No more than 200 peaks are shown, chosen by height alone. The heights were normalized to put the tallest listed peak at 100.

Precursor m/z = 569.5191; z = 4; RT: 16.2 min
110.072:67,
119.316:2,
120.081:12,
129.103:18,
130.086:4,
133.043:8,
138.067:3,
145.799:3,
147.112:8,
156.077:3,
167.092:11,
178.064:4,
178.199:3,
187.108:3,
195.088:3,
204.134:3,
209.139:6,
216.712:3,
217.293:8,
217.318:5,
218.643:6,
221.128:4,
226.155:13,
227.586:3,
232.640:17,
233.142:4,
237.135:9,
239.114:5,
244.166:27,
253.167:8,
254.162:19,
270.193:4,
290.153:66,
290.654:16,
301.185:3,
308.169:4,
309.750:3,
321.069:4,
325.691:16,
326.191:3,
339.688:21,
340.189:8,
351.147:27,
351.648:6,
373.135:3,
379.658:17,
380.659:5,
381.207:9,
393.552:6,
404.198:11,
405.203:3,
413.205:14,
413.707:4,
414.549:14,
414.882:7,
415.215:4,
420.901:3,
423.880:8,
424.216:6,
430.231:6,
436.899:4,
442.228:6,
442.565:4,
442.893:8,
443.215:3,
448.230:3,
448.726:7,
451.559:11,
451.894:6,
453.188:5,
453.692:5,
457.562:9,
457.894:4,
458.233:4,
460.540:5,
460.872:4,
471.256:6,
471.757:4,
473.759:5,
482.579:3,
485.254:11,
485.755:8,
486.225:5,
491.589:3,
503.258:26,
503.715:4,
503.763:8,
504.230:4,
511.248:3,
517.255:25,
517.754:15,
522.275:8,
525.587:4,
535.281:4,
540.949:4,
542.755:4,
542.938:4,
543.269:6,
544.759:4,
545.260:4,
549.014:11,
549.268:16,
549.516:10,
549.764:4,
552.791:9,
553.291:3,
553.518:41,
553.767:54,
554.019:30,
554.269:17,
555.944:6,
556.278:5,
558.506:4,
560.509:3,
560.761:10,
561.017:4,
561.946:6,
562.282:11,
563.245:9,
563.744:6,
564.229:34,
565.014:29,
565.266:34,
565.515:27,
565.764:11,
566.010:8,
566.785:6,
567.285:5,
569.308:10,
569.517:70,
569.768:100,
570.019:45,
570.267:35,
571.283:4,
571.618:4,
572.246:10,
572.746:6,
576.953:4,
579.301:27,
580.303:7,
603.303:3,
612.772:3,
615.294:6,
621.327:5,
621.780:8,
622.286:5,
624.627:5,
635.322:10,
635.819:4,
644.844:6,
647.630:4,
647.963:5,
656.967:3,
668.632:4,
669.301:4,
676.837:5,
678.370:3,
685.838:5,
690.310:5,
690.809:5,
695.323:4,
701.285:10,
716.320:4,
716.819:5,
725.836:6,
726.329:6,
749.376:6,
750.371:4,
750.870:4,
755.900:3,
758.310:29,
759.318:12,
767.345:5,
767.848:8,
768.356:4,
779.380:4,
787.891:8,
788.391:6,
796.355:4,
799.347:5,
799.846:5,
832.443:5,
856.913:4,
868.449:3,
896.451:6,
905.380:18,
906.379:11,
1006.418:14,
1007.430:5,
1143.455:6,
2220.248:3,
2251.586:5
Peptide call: LRH[Carbamidomethyl]DVM[Oxidation]AHVHTFGHC[Carbamidomethyl]C[Carbamidomethyl]PK
Posterior probability: 85%
Could also be: LRHD[Carbamidomethyl]VM[Oxidation]AHVHTFGHC[Carbamidomethyl]C[Carbamidomethyl]PK (prob. 5%)
Formula: C96H147N33O26S3
Theoretical neutral mass: 2274.0357 Da
Matched intensity: 73%
Cleavages seen: 16 of 17
Neutral mass: 2274.047 Da
Order not shown by the fragments: L1-R2
Peak assignments (top candidate): imm(H) at 110.072, imm(F) at 120.081, y1-18 at 129.103, y1-17 at 130.086, imm(C(cam)) at 133.043, y1 at 147.112, int GH-28 at 167.092, int GH at 195.088, int HV-28 at 209.139, y2-18 at 226.155, b3(2+) at 232.640, b3(2+) isotope at 233.142, int HV at 237.135, int HT at 239.114, y2 at 244.166, b2-17 at 253.167, b2 at 270.193, b4(2+) at 290.153, b4(2+) isotope at 290.654, int C[Carbamidomethyl]C[Carbamidomethyl] at 321.069, b5(2+) at 339.688, b5(2+) isotope at 340.189, y5(2+) at 351.147, y5(2+) isotope at 351.648, y6(2+) at 379.658, y3 at 404.198, y3 isotope at 405.203, b6(2+) at 413.205, b6(2+) isotope at 413.707, b10(3+) at 423.880, b10(3+) isotope at 424.216, b7(2+) at 448.726, y7(2+) at 453.188, y7(2+) isotope at 453.692, b11(3+) at 457.562, b11(3+) isotope at 457.894, b11(3+) 2nd isotope at 458.233, y11(3+) at 460.540, y11(3+) isotope at 460.872, int VHTF at 485.254, y8(2+) at 503.715, b8(2+) at 517.255, b8(2+) isotope at 517.754, b13(3+) at 525.587, precursor-64(4+) at 553.518, precursor-64(4+) isotope at 553.767, precursor-64(4+) 2nd isotope at 554.019, precursor-64(4+) 3rd isotope at 554.269, b4-17 at 562.282, y9-18(2+) at 563.245, y9-18(2+) isotope at 563.744, y4 at 564.229, precursor-18(4+) at 565.014, precursor-17(4+) at 565.266, precursor-17(4+) isotope at 565.515, precursor-17(4+) 2nd isotope at 565.764, precursor-17(4+) 3rd isotope at 566.010, b9(2+) at 566.785, b9(2+) isotope at 567.285, precursor(4+) at 569.517, precursor(4+) isotope at 569.768, precursor(4+) 2nd isotope at 570.019, precursor(4+) 3rd isotope at 570.267, b14(3+) at 571.283, b14(3+) isotope at 571.618, y9(2+) at 572.246, y9(2+) isotope at 572.746, b4 at 579.301, b4 isotope at 580.303, y10-18(2+) at 612.772, y10(2+) at 621.780, y10(2+) isotope at 622.286, b15(3+) at 624.627, b10(2+) at 635.322, b10(2+) isotope at 635.819, y16(3+) at 669.301, b11-18(2+) at 676.837, b5 at 678.370, b11(2+) at 685.838, y11(2+) at 690.310, y11(2+) isotope at 690.809, y5 at 701.285, y12-18(2+) at 716.819, y12(2+) at 725.836, y6 at 758.310, y6 isotope at 759.318, y13-64(2+) at 767.345, y13-64(2+) isotope at 767.848, y13-64(2+) 2nd isotope at 768.356, b13-17(2+) at 779.380, b13(2+) at 787.891, b13(2+) isotope at 788.391, y13(2+) at 799.347, y13(2+) isotope at 799.846, b7-64 at 832.443, a7 at 868.449, b7 at 896.451, y7 at 905.380, y7 isotope at 906.379, y8 at 1006.418, y8 isotope at 1007.430

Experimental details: The sample was obtained from Homo sapiens. Protein cleavage by trypsin. Acquisition details: instrument Q Exactive, fragmentation HCD.